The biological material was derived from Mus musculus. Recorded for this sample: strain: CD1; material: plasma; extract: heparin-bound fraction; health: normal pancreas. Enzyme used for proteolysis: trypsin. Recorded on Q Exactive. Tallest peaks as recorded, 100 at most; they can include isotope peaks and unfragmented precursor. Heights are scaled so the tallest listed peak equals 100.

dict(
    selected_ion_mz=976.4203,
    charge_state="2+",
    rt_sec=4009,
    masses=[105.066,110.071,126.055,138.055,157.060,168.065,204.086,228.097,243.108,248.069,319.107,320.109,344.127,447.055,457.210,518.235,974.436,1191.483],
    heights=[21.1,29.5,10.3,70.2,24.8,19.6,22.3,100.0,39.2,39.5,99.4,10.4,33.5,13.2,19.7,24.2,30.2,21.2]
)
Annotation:
243.108	y2 +HS
518.235	y4 +FQ
974.436	y8
1191.483	y10 +GC[+57.0215]
248.069	b2 +SC[+57.0215]
319.107	b3 +A
344.127	int(PMD)
457.210	int(PMDI)
110.071	immonium H
320.109	b3 isotope
Sequences that fit:
- SC[+57.0215]ALSEIGC[+57.0215]PMDIFQHS - 0.90
Error: -0.7 ppm
Share of listed intensity explained: 55%
Bond coverage: 6 of 16
Species: Mus musculus
Specificity: one end was not made by the enzyme
Order not fixed by the main ion series: S1-C2, L4-I7, G8-C9, P10-I13, F14-Q15, H16-S17